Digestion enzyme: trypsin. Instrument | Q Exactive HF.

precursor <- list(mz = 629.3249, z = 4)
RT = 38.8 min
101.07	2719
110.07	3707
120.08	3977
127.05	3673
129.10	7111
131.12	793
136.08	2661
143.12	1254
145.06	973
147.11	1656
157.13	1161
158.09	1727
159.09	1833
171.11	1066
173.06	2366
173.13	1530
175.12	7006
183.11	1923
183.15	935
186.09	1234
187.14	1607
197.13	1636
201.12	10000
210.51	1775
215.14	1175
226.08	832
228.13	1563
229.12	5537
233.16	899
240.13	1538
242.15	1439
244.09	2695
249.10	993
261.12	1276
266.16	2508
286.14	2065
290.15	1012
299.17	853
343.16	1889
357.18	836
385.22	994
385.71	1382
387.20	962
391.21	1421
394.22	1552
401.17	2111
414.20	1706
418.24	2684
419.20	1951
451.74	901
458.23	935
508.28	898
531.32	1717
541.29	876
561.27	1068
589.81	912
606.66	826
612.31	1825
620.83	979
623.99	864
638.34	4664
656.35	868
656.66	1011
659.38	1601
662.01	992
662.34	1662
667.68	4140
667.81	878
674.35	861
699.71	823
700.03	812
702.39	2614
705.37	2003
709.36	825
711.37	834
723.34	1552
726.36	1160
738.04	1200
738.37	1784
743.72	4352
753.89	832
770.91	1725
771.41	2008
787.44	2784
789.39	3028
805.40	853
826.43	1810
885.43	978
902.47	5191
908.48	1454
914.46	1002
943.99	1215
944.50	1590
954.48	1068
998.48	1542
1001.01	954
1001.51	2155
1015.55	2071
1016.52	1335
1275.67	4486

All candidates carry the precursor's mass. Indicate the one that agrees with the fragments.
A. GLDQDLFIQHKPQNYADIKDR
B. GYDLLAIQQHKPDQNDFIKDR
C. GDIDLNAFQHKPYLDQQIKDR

C, i.e. GDIDLNAFQHKPYLDQQIKDR. Ion types: b and y; matched: 11 for A, 4 for B and 25 for C.

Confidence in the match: 0.99
Peaks accounted for:
* 175.12 = y1+ +R
* 290.15 = y2+ +D
* 418.24 = y3+ +K
* 531.32 = y4+ +I
* 659.38 = y5+ +Q
* 787.44 = y6+ +Q
* 394.22 = y6++
* 902.47 = y7+ +D
* 451.74 = y7++
* 1015.55 = y8+ +L
* 508.28 = y8++
* 589.81 = y9++ +Y
* 1275.67 = y10+ +P
* 638.34 = y10++
* 702.39 = y11++ +K
* 770.91 = y12++ +H
* 908.48 = y14++ +FQ
* 943.99 = y15++ +A
* 1001.01 = y16++ +N
* 667.68 = y16+++
* 705.37 = y17+++ +L
* 743.72 = y18+++ +D
* 173.06 = b2+ +GD
* 286.14 = b3+ +I
* 401.17 = b4+ +D
* 158.09 = y1-NH3+
* 385.22 = y6-H2O++
* 385.71 = y6-NH3++
* 885.43 = y7-NH3+
* 826.43 = y13-NH3++
* 145.06 = a2+
* 186.09 = internal-NA
* 201.12 = internal-DI-CO
* 228.13 = internal-LN
* 229.12 = internal-DI
* 242.15 = internal-QI
* 244.09 = internal-DQ
* 261.12 = internal-PY
* 266.16 = internal-HK
* 299.17 = internal-LNA
* 343.16 = internal-DLN
* 357.18 = internal-LDQ
* 414.20 = internal-DLNA
* 541.29 = internal-FQHK
* 101.07 = imm(Q)
* 110.07 = imm(H)
* 120.08 = imm(F)
* 136.08 = imm(Y)
* 771.41 = y12++ isotope
* 944.50 = y15++ isotope
* 1001.51 = y16++ isotope